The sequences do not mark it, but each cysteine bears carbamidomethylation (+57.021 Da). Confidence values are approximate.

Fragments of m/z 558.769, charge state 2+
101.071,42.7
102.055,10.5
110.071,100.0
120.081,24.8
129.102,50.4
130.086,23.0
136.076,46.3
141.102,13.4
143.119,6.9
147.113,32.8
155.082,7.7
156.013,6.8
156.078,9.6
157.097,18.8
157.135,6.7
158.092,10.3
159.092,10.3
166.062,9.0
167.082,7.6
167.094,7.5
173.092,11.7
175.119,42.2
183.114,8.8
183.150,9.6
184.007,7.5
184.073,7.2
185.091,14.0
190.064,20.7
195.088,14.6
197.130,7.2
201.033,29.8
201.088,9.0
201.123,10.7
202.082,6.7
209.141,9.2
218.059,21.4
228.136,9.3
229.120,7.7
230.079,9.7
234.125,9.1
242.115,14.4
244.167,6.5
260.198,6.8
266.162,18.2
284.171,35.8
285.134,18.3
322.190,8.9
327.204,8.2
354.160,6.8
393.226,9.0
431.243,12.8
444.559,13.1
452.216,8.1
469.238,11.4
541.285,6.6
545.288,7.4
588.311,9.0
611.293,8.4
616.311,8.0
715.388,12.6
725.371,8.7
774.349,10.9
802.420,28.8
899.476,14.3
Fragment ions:
* 110.071 = Imm-H
* 120.081 = Imm-F
* 129.102 = y1-H2O
* 130.086 = y1-NH3
* 147.113 = y1
* 190.064 = a2
* 218.059 = b2
* 242.115 = internal PSG
* 266.162 = y2-H2O
* 284.171 = y2
* 431.243 = y3
* 469.238 = internal PSGLN
* 545.288 = y4
* 616.311 = internal PSGLNF
* 715.388 = y6
* 802.420 = y7
* 899.476 = y8
Top candidate: GCPSGLNFHK (prob. 0.99)
Molecular formula: C48H73N15O14S; Calculated monoisotopic mass: 1115.5182 Da; Cleavages seen: 7 of 9; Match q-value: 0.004; Species: Clonorchis sinensis

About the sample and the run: Species in the dataset: Rattus norvegicus and Clonorchis sinensis. Proteins in urea lysis buffer were acetone precipitated, reduced, alkylated and trypsin digested, then desalted on Strata X SPE. NanoLC (EASY-nLC 1000, C18) coupled to an LTQ Orbitrap Elite, data-dependent top-20 HCD. Proteolysis was carried out with trypsin. MS instrument: LTQ Orbitrap Elite.